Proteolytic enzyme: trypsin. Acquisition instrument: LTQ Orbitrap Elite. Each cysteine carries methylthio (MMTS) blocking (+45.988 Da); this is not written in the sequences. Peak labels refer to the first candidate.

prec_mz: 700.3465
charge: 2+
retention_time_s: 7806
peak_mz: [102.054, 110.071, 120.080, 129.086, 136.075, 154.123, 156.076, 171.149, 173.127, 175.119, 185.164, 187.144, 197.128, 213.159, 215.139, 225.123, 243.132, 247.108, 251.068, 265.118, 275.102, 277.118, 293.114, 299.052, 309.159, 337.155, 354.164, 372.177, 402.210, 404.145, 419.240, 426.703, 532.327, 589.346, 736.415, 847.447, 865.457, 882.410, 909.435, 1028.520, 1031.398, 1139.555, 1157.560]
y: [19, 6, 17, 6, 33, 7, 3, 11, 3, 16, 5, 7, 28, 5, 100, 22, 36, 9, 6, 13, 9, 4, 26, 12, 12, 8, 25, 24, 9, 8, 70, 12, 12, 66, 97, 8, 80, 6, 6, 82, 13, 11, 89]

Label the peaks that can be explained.
- y1, 175.12
- y3, 419.24
- y4, 532.33
- y5, 589.35
- y6, 736.42
- y7, 865.46
- y8, 1028.52
- y9, 1157.56
- b2, 243.13
- b3, 372.18
- y3-NH3, 402.21
- y7-H2O, 847.45
- y9-H2O, 1139.56
- b2-H2O, 225.12
- b3-H2O, 354.16
- a1, 102.05
- a2, 215.14
- int(EY-CO), 265.12
- int(EY-H2O), 275.10
- int(EF), 277.12
- int(EY), 293.11
- F immonium, 120.08
- Y immonium, 136.08

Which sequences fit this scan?
EIEYEFGLPFR, very high, 99%

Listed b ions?
b2 and b3.

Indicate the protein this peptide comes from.
Carboxylic ester hydrolase (ACE-3, F6LW95), residues 480 to 490 (shared; other genes: 1).

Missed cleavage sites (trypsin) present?
None were missed.